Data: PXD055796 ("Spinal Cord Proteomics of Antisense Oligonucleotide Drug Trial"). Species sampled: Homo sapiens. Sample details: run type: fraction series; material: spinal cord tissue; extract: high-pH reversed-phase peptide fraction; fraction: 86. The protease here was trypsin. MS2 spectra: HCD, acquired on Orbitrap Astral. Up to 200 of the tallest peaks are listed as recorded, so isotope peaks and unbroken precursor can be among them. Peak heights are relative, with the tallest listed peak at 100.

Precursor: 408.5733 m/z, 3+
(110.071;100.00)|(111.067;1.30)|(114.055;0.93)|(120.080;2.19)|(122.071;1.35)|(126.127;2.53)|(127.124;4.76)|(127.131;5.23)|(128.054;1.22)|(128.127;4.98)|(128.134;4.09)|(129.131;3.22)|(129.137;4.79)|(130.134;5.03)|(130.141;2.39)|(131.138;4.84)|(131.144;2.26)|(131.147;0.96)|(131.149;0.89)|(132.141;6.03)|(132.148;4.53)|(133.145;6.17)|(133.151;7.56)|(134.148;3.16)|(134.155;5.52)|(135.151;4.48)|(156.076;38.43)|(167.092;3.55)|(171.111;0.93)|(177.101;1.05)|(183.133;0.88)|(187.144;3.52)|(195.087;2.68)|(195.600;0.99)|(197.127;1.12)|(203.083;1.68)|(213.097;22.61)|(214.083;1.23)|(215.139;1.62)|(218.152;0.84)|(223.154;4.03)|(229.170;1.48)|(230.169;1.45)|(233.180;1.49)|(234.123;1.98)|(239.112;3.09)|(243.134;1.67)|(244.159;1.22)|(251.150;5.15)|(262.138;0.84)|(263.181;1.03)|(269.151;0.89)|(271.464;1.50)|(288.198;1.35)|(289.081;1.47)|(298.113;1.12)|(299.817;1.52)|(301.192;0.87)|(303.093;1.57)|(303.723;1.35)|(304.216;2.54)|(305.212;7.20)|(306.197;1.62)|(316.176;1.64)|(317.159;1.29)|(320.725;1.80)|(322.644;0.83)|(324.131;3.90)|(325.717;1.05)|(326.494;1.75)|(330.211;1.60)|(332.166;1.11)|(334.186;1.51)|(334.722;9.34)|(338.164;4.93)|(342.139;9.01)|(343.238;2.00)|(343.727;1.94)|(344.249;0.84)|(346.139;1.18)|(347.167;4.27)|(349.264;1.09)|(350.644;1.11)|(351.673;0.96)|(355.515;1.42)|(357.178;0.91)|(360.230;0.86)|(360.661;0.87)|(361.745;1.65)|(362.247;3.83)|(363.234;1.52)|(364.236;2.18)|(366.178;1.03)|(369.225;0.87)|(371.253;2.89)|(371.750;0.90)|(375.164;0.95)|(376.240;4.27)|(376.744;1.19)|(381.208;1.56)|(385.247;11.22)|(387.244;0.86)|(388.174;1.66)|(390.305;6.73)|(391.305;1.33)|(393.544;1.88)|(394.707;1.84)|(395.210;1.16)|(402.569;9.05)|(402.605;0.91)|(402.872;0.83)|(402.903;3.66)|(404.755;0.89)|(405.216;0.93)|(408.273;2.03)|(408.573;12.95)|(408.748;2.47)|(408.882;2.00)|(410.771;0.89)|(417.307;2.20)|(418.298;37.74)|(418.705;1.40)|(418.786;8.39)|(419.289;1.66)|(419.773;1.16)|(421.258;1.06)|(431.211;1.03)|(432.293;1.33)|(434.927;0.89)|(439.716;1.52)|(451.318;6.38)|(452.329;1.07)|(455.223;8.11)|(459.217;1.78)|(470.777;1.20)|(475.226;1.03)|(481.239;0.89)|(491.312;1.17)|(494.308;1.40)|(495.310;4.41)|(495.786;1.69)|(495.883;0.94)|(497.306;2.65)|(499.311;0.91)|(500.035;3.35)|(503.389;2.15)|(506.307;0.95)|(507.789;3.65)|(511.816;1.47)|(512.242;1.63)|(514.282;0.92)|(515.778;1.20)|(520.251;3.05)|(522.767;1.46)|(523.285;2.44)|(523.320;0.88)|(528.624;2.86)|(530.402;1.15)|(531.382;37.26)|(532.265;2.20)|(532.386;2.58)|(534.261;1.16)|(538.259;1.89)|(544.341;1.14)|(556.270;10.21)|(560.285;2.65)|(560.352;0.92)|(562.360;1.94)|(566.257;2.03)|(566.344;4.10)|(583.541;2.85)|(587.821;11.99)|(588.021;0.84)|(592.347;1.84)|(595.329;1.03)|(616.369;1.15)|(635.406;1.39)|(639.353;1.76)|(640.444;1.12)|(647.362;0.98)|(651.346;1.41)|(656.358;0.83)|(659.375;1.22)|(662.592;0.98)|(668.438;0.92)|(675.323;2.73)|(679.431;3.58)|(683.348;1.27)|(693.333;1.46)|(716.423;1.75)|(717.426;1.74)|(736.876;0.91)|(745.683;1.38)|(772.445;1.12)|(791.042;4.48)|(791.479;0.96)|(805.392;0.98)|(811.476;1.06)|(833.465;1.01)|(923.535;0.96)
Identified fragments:
156.076,y1 +H
213.097,y2 +G
342.139,y3 +E
455.223,y4 +L
556.270,y5 +T
693.333,y6 +H
347.167,y6++
418.298,b1 +[TMTpro]-L
531.382,b2 +L
668.438,b3 +H
334.722,b3++
385.247,b4++ +T
506.307,b6++ +LE
195.087,y2-H2O
324.131,y3-H2O
538.259,y5-H2O
675.323,y6-H2O
338.164,y6-H2O++
394.707,y7-H2O++
325.717,b3-H2O++
376.240,b4-H2O++
497.306,b6-H2O++
390.305,a1
503.389,a2
640.444,a3
402.569,precursor-H2O+++
408.573,precursor+++
187.144,int TL-CO
197.127,int TL-H2O
215.139,int TL
223.154,int LH-CO
239.112,int HT
243.134,int LE
251.150,int LH
481.239,int HTLE
110.071,Imm-H
305.212,intact tag
126.127,tag reporter
127.124,tag reporter
127.131,tag reporter
128.127,tag reporter
128.134,tag reporter
129.131,tag reporter
129.137,tag reporter
130.134,tag reporter
130.141,tag reporter
131.138,tag reporter
131.144,tag reporter
131.147,tag reporter
131.149,tag reporter
132.141,tag reporter
132.148,tag reporter
133.145,tag reporter
133.151,tag reporter
134.148,tag reporter
134.155,tag reporter
135.151,tag reporter
376.744,b4-H2O++ M+1
391.305,a1 M+1
395.210,y7-H2O++ M+1
402.903,precursor-H2O+++ M+1
532.386,b2 M+1
Matches: {"[TMTpro]-LLHTLEGH": "near certain, 99%"}
Modifications: a TMTpro tag on the N-terminus
Elemental formula: C49[13C]7H91N13[15N]2O15